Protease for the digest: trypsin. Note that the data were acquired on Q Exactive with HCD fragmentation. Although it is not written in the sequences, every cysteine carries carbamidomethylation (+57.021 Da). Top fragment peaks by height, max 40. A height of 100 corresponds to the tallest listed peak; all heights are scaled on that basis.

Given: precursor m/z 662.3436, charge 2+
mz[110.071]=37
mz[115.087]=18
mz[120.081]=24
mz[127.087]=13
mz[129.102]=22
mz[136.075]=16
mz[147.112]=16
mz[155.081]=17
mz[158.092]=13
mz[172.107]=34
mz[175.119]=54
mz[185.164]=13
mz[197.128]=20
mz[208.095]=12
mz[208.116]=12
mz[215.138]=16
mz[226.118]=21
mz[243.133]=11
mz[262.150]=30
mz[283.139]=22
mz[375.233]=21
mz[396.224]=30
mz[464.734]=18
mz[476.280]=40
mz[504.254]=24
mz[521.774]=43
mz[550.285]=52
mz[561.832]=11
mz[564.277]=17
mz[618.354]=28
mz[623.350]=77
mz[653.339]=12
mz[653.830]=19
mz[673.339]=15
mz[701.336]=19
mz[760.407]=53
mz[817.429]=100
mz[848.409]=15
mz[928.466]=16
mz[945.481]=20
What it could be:
* (pyro)-QIGPQGHFTLSR (very high)
Modifications: cyclisation to pyroglutamate on the N-terminus; Elemental formula: C59H90N18O17; Share of listed intensity explained: 80%; Backbone bonds with an ion: 10 of 11; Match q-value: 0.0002; Observed mass: 1322.673 Da; Order taken from the database: Q1-I2
Marked peaks:
immonium H 110.071
immonium F 120.081
GP-28 internal 127.087
GP internal 155.081
y1-17 158.092
y1 175.119
a2 197.128
b2-17 208.095
TL internal 215.138
PQ internal 226.118
y2 262.150
GPQ internal 283.139
y3 375.233
IGPQ internal 396.224
y8-17^2 464.734
y4 476.280
y9^2 521.774
y10^2 550.285
b6 564.277
y5 623.350
prec-18^2 653.339
prec-17^2 653.830
a7 673.339
b7 701.336
y6 760.407
y7 817.429
b8 848.409
y8-17 928.466
y8 945.481